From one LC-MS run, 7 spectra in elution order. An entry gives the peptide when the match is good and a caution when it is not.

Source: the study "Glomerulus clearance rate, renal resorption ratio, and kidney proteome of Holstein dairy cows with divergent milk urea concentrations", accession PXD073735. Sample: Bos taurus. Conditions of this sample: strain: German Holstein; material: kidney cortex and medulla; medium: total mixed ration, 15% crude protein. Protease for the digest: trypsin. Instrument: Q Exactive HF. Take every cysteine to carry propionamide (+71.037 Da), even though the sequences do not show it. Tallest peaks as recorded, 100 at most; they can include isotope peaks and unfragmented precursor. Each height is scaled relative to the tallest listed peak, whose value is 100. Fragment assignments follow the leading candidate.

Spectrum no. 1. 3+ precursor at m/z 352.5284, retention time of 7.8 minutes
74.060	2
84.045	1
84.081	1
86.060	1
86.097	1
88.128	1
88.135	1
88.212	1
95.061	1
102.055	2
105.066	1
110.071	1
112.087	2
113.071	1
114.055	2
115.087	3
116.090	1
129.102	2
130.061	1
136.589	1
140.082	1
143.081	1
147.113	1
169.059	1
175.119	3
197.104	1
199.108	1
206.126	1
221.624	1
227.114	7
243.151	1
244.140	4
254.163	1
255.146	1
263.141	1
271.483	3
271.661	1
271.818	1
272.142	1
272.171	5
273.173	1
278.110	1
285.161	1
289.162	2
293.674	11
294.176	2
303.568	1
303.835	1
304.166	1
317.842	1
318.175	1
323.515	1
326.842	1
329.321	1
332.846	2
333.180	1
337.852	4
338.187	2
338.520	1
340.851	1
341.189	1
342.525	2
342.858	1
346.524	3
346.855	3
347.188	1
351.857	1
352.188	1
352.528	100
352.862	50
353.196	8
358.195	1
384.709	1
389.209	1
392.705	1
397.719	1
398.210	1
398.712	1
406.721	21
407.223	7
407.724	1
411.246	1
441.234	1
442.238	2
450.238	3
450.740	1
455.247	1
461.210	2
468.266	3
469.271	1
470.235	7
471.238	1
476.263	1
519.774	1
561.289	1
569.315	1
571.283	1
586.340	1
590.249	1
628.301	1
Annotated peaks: no assignments
Possible identities: no reliable match

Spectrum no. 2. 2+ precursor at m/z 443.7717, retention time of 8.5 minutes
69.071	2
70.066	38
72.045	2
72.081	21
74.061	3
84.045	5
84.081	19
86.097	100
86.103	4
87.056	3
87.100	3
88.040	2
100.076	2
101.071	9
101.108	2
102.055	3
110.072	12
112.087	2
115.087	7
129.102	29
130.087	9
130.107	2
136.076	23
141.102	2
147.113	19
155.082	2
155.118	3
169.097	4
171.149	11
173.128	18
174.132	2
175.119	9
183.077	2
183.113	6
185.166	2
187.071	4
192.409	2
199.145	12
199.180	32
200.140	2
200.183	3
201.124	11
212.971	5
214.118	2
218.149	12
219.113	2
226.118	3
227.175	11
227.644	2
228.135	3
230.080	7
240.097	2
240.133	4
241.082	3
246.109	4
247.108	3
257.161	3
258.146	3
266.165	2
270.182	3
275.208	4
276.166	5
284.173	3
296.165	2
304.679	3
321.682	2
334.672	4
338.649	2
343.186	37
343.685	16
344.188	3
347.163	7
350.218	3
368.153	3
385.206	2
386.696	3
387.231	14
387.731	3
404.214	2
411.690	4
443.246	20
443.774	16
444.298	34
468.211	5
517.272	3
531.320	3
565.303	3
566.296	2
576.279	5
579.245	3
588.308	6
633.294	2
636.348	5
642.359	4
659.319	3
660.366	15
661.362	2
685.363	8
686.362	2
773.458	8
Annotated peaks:
84.045,immonium E-H2O
84.081,immonium K-NH3
86.097,immonium L/I
87.100,immonium L/I 13C
101.071,immonium Q
101.108,immonium K
102.055,immonium E
129.102,y1-H2O
130.087,y1-NH3
130.107,y1-H2O 13C
147.113,y1
199.180,a2
200.183,a2 13C
227.175,b2
266.165,y4^2
275.208,y2
321.682,y5-H2O^2
387.231,y6^2
387.731,y6^2 13C
443.774,precursor^2
531.320,y4
642.359,y5-H2O
660.366,y5
773.458,y6
Possible identities:
1. ILEQQKK (confidence 50%)

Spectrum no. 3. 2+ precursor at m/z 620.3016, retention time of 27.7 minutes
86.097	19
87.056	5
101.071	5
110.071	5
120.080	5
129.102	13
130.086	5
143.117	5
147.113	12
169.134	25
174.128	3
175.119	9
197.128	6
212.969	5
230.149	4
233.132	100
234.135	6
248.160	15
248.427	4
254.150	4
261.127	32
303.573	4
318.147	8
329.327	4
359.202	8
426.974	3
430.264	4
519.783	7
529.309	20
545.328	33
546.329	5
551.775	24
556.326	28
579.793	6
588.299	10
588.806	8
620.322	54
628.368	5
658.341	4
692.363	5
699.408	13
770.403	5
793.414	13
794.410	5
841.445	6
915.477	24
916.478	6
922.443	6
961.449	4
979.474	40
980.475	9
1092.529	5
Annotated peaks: no assignments
Possible identities: no reliable match

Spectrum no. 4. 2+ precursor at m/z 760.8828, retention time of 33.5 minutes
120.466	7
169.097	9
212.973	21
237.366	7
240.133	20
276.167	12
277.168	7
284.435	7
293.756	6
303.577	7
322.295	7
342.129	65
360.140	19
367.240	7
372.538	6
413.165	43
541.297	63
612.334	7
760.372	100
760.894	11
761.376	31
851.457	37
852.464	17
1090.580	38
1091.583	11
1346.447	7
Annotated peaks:
169.097,AP internal
240.133,APA internal
342.129,b3-H2O
360.140,b3
413.165,b4-H2O
541.297,y5
612.334,y6
851.457,y9
852.464,y9 13C
1090.580,y12
1091.583,y12 13C
Possible identities:
1. (ac)-SETAPAAPAAAPPAEK (confidence 90%)
Monoisotopic mass: 1519.7518 Da | Precursor mass error: -0.5 ppm

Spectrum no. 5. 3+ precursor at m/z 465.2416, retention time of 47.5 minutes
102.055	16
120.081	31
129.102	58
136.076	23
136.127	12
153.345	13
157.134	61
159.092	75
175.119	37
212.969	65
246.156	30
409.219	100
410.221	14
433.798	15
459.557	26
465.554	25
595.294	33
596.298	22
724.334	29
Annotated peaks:
102.055,immonium E
136.076,immonium Y
157.134,a2
159.092,immonium W
175.119,y1
246.156,y2
409.219,y3
410.221,y3 13C
459.557,precursor-NH3^3
595.294,y4
596.298,y4 13C
724.334,y5
Possible identities:
1. AIKELDEWYAR (confidence 95%)
Monoisotopic mass: 1392.7038 Da | Precursor mass error: -0.6 ppm

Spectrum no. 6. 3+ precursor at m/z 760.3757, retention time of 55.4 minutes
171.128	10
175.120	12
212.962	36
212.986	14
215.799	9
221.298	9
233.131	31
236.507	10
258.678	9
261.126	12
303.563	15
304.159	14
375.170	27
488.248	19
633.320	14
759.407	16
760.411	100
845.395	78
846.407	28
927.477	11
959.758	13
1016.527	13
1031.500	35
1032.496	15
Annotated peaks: no assignments
Possible identities: unknown

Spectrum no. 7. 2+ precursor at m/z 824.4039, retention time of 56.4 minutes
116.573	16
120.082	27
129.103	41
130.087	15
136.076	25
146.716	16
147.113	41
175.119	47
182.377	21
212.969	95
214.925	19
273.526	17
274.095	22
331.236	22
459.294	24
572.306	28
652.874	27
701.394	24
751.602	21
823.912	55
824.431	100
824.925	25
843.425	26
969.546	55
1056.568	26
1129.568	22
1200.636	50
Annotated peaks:
129.103,y1-H2O
130.087,y1-NH3
147.113,y1
331.236,y3
459.294,y4
572.306,y10^2
969.546,y8
1056.568,y9
1200.636,y11
Possible identities:
1. SSGSEGSSPNWLQALK (confidence 90%)
Monoisotopic mass: 1646.7900 Da | Precursor mass error: +2.0 ppm